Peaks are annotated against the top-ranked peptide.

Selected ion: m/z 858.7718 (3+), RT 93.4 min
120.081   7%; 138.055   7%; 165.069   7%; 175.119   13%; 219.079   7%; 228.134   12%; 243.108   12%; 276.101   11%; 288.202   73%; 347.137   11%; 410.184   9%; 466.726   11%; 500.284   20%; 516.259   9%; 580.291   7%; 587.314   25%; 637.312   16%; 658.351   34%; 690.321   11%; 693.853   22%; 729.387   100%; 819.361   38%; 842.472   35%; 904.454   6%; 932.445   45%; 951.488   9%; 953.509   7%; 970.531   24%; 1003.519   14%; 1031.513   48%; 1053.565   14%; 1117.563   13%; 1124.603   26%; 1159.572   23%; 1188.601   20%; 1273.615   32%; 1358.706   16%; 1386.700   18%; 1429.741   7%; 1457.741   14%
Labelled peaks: nothing assigned
Likeliest peptide: unassigned
Precursor neutral mass: 2573.294 Da

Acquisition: Conditions of this sample: organism: Undaria pinnatifida; medium: Provasoli enriched seawater; extract: acid-extracted histones, in-gel trypsin digest; method: Orbitrap Astral, data-dependent acquisition. Cleaved with trypsin. Tandem mass spectra were obtained by HCD.